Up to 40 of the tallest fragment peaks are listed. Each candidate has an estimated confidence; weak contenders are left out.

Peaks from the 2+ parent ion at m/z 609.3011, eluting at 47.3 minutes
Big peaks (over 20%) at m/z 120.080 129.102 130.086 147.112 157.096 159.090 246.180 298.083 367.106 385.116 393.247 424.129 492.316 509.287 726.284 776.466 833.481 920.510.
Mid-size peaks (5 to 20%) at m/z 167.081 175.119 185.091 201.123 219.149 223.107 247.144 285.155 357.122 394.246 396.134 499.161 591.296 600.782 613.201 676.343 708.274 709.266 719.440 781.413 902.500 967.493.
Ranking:
  C[Pyro-carbamidomethyl]GPSGGNLVFVK (prob. 0.75)
Precursor neutral mass: 1216.588 Da
Marked peaks:
Imm-F	120.080
y1-H2O	129.102
y1-NH3	130.086
y1	147.112
internal PS-CO	157.096
internal PS-H2O	167.081
internal PS	185.091
internal VF-CO	219.149
y2	246.180
internal VF	247.144
internal GNL	285.155
b3	298.083
a4	357.122
b4-H2O	367.106
b4	385.116
y3	393.247
b5-H2O	424.129
y4	492.316
b6	499.161
y10^2+	509.287
precursor-NH3^2+	600.782
b7	613.201
b8-H2O	708.274
b8-NH3	709.266
y6	719.440
b8	726.284
y7	776.466
y8	833.481
y9-H2O	902.500
y9	920.510

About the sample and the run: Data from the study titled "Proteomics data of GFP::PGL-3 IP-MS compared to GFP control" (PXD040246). Sample organism: Caenorhabditis elegans. Experimental condition: material: embryos; treatment: heat stress (26 °C); extract: GFP-Trap immunoprecipitation. Peptides were produced with trypsin as the protease. The mass spectrometer used was Orbitrap Exploris 480, with HCD as the fragmentation method.